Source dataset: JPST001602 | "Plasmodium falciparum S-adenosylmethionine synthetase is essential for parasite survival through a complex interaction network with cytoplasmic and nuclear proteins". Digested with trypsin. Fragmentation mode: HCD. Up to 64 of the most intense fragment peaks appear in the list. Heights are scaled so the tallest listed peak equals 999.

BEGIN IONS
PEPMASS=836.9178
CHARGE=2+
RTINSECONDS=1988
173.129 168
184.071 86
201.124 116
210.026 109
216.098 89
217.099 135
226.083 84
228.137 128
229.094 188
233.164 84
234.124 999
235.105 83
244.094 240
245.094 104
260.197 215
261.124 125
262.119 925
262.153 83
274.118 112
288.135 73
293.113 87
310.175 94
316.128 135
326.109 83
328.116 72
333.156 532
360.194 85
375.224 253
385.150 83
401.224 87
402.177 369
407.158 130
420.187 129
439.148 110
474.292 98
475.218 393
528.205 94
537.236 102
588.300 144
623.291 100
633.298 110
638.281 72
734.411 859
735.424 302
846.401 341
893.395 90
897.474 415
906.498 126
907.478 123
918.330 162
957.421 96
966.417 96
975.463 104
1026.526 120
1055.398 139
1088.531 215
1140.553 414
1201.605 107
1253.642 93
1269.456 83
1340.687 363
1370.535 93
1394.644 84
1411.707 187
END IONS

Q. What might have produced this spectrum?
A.
- NFASINEYPYVDIK: 0.99

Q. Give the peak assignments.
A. 260.197 -> y2, 375.224 -> y3, 474.292 -> y4, 734.411 -> y6, 897.474 -> y7, 1026.526 -> y8, 1140.553 -> y9, 1253.642 -> y10, 1340.687 -> y11, 1411.707 -> y12, 262.119 -> b2, 333.156 -> b3, 420.187 -> b4, 245.094 -> b2-NH3, 316.128 -> b3-NH3, 402.177 -> b4-H2O, 234.124 -> a2, 173.129 -> internal SI-CO, 201.124 -> internal SI, 216.098 -> internal NE-CO, 226.083 -> internal NE-H2O, 228.137 -> internal IN, 244.094 -> internal NE, 261.124 -> internal YP, 293.113 -> internal EY, 360.194 -> internal PYV, 407.158 -> internal NEY, 475.218 -> internal PYVD, 588.300 -> internal PYVDI